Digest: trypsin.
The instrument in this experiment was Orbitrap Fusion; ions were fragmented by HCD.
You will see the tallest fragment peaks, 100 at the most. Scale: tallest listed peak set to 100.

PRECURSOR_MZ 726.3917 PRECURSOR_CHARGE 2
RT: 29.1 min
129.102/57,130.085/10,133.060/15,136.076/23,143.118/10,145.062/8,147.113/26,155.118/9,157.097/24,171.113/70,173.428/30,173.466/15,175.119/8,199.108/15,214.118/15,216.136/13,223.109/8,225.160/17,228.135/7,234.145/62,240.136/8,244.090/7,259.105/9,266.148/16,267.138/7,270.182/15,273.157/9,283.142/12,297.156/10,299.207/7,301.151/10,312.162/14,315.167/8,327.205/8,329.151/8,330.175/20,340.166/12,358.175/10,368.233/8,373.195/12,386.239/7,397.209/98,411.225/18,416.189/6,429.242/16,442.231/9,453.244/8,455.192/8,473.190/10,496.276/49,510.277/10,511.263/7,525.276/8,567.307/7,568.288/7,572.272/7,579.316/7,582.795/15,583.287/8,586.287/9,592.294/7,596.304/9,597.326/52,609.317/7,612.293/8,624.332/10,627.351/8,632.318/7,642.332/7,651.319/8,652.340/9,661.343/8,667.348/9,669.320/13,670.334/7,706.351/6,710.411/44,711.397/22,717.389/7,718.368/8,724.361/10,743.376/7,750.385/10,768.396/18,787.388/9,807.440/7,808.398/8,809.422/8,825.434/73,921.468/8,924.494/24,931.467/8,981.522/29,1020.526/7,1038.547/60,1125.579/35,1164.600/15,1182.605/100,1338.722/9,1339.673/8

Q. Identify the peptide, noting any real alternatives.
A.
* LGVGSGGVDLTVYSK, probability 99%

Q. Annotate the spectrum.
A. 129.10 = y1-H2O+, 130.09 = y1-NH3+, 136.08 = imm. Y, 143.12 = a2+, 145.06 = internal-GS, 147.11 = y1+, 157.10 = internal-GV, 171.11 = b2+, 214.12 = internal-GVG, 216.14 = y2-H2O+, 234.15 = y2+, 259.11 = internal-GSGG, 270.18 = b3+, 299.21 = a4+, 301.15 = internal-GVGS, 327.21 = b4+, 397.21 = y3+, 453.24 = b6-H2O+, 496.28 = y4+, 511.26 = y10-NH3++, 579.32 = y5-H2O+, 582.80 = y12-H2O++, 583.29 = y12-NH3++, 597.33 = y5+, 627.35 = b8+, 661.34 = y14-NH3++, 710.41 = y6+, 717.39 = p-H2O++, 724.36 = b9-H2O+, 808.40 = y7-NH3+, 825.43 = y7+, 924.49 = y8+, 981.52 = y9+, 1020.53 = y10-H2O+, 1038.55 = y10+, 1125.58 = y11+, 1164.60 = y12-H2O+, 1182.61 = y12+